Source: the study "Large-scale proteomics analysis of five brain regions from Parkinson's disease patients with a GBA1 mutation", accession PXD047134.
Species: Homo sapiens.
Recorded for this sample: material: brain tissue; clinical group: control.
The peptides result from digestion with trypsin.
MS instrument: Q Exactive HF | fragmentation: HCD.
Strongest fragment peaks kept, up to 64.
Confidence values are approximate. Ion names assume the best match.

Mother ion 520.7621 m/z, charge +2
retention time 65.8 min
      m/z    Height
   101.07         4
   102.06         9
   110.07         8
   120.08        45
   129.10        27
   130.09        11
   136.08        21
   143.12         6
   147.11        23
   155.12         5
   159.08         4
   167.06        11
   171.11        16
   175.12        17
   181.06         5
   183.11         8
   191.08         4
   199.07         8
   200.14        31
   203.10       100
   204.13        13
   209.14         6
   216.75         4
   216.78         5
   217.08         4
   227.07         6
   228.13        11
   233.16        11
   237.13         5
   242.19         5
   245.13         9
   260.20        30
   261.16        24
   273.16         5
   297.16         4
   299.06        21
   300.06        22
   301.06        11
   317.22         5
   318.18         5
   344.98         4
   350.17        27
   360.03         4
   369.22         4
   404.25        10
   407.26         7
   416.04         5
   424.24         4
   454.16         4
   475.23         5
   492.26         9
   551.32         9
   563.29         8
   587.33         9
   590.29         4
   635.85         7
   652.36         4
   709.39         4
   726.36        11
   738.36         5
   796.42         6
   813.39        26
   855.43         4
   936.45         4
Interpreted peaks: 175.12 is y1; 492.26 is y4; 563.29 is y5; 726.36 is y6; 813.39 is y7; 228.13 is b2; 475.23 is y4-NH3; 297.16 is b3-H2O; 200.14 is a2; 136.08 is immonium Y
Best candidate: NLSYAPGYR (98%)
PTMs: none | Elemental formula: C47H69N13O14 | Precursor mass error: +0.9 ppm | Bond coverage: 5 of 8 | Taxon: Homo sapiens
Probable second peptide in the scan: EDSGTFSLGK [z=2] - 147.11 is y1; 204.13 is y2; 317.22 is y3; 404.25 is y4; 551.32 is y5; 652.36 is y6; 709.39 is y7; 796.42 is y8